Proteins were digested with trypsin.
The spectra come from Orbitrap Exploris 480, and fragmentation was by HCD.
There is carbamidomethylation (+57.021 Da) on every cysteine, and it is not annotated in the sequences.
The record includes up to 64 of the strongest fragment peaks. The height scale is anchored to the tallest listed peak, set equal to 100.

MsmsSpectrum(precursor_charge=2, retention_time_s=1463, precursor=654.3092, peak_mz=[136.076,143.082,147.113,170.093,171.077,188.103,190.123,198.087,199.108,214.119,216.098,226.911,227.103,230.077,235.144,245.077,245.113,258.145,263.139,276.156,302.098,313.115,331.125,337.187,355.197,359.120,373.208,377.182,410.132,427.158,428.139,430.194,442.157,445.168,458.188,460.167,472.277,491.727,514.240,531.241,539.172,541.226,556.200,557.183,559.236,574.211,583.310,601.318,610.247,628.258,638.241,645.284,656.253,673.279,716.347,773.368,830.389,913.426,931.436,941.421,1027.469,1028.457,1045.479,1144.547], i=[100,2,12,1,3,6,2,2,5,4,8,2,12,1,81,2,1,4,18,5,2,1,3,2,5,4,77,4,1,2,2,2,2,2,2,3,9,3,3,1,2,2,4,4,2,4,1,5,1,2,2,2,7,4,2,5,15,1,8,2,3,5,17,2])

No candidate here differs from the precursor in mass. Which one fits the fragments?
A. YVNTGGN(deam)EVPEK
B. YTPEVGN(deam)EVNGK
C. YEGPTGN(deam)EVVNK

It's A: YVNTGGN(deam)EVPEK.

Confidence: 99%
Peaks accounted for: 136.076 -> Y immonium, 147.113 -> y_1, 188.103 -> internal-NT-CO, 198.087 -> internal-NT-H2O, 199.108 -> internal-PE-CO, 214.119 -> internal-VN, 216.098 -> internal-NT, 227.103 -> internal-PE, 230.077 -> internal-GGN(deam), 235.144 -> a_2, 245.077 -> internal-N(deam)E, 258.145 -> y_2-H2O, 263.139 -> b_2, 276.156 -> y_2, 302.098 -> internal-GN(deam)E, 331.125 -> internal-TGGN(deam), 355.197 -> y_3-H2O, 359.120 -> internal-GGN(deam)E, 373.208 -> y_3, 377.182 -> b_3, 472.277 -> y_4, 514.240 -> y_10-H2O++, 583.310 -> y_5-H2O, 601.318 -> y_5, 716.347 -> y_6, 773.368 -> y_7, 830.389 -> y_8, 913.426 -> y_9-H2O, 931.436 -> y_9, 1027.469 -> y_10-H2O, 1028.457 -> y_10-NH3, 1045.479 -> y_10, 1144.547 -> y_11